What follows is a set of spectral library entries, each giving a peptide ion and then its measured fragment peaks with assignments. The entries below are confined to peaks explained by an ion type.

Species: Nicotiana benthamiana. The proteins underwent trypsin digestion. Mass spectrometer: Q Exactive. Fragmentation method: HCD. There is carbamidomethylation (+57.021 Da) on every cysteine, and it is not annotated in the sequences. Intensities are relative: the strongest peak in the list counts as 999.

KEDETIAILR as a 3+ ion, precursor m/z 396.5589
603.260|229 b5
585.250|287 b5-18
502.215|83 b4
472.323|999 y4
401.286|365 y3
288.202|257 y2
271.176|139 y2-17
240.134|86 b2-18
175.118|465 y1
158.092|77 y1-17
Confidence: firm, 99%

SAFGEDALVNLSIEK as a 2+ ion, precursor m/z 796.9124
1434.748|182 y13
1287.677|999 y12
1230.652|316 y11
1101.613|770 y10
986.590|441 y9
915.549|703 y8
802.466|900 y7
703.397|770 y6
589.361|217 y5
476.271|564 y4
449.165|256 int. FGED
389.240|161 y3
363.167|156 b4
334.139|274 int. FGE
306.143|190 b3
302.098|151 int. GED
288.134|106 b3-18
276.156|205 y2
258.145|191 y2-18
228.134|117 int. NL
205.097|266 int. FG
201.123|140 int. LS
187.071|153 int. GE
159.076|327 b2
Confidence: firm, 99%

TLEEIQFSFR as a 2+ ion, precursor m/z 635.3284
1055.513|814 y8
1037.505|86 y8-18
926.470|420 y7
797.426|297 y6
684.346|367 y5
556.284|171 y4
473.225|67 b4
409.219|145 y3
344.182|80 b3
326.172|72 b3-18
259.092|89 int. EE
243.133|86 int. LE
215.139|414 b2
187.144|999 a2
175.119|137 y1
Confidence: firm, 99%

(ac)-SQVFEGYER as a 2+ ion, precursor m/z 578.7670
899.424|377 y7
800.355|999 y6
653.287|337 y5
524.245|342 y4
357.175|143 b3
329.181|57 a3
277.117|57 int. FE
258.108|300 b2
240.097|730 b2-18
175.119|244 y1
Confidence: firm, 99%

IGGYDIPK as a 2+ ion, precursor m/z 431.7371
749.382|697 y7
692.364|130 y6
506.221|114 b5
478.229|166 a5
393.141|298 int. GGYD
357.251|78 y3
336.120|72 int. GYD
244.165|999 y2
226.155|126 y2-18
200.139|155 a3
171.113|217 b2
Confidence: good, 95%